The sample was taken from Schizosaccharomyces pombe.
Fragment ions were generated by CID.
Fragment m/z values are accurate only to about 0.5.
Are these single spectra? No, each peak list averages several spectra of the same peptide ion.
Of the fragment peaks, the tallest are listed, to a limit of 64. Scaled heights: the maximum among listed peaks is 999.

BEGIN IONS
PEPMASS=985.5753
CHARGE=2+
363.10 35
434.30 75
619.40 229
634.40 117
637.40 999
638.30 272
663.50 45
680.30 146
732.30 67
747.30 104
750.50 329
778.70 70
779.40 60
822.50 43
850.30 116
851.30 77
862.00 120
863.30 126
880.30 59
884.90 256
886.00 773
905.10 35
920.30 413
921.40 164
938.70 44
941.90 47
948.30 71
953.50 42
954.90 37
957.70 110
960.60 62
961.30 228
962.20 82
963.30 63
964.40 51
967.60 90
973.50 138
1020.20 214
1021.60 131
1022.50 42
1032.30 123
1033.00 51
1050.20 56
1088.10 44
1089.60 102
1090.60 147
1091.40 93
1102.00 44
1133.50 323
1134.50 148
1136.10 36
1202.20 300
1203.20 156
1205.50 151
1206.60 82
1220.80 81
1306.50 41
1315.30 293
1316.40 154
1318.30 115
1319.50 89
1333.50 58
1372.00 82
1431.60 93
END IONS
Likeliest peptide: SIPIQLLDVAGLIPGAHAGK
Estimated confidence: confident, 99%
Mods: none
Intensity explained: 50%
Protein: Uncharacterized GTP-binding protein C428.15 (SPBC428.15, O94362)
Residues: 76-95
Residues whose order the peaks leave open: P3-Q5, V9-A10, G11-L12, P14-K20
Explained peaks:
634.40: b6-18
637.40: y7
638.30: y7 isotope
732.30: y8-18
747.30: b7-18
750.50: y8
863.30: y9 or b8-17
880.30: b8
886.00: y18^2+
920.30: y10
921.40: y10 isotope
941.90: y19^2+
961.30: b9-18
962.20: b9-18 isotope
1089.60: b11-18
1090.60: y12
1091.40: y12 isotope
1205.50: y13
1206.60: y13 isotope
1220.80: b12
1431.60: y15